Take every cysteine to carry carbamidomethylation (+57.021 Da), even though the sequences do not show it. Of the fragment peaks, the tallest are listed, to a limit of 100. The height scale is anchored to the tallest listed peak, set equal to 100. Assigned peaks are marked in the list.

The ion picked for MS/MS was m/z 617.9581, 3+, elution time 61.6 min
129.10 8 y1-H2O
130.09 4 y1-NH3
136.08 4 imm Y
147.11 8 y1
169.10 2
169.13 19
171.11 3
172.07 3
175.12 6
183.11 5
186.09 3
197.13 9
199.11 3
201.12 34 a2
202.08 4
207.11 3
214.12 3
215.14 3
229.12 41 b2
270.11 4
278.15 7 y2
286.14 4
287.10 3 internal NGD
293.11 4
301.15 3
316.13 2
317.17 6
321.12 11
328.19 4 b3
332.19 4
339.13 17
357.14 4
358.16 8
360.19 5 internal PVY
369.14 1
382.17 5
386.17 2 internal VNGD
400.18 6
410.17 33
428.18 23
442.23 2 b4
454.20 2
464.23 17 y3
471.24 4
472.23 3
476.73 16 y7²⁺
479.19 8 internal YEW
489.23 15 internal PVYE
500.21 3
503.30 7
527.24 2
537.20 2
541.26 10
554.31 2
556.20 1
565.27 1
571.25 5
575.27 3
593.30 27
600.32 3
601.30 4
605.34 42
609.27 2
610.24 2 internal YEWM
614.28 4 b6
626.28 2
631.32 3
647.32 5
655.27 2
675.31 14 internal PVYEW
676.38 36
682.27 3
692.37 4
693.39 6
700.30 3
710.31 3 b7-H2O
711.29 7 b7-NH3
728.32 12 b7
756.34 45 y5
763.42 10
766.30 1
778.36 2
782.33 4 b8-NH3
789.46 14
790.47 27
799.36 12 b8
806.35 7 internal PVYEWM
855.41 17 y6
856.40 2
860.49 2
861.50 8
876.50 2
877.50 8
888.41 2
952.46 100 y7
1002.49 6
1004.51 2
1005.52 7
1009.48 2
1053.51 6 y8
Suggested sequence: VEVNGDNATPVYEWMK - 99%
Modified residues: none | Matched intensity: 46% | Backbone bonds with an ion: 12 of 15 | Protein: Glutathione peroxidase (SMACR_06594, A0A8S8ZXK0)

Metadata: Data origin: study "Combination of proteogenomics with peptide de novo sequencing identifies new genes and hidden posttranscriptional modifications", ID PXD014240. The sample was obtained from Sordaria macrospora. Recorded for this sample: strain: R19027 (wild type); genotype: wild type; genome: PRJNA391581; material: mycelium; time: 7 days; medium: BMM liquid medium; method: trypsin digestion, pH 8. The digest was prepared with trypsin.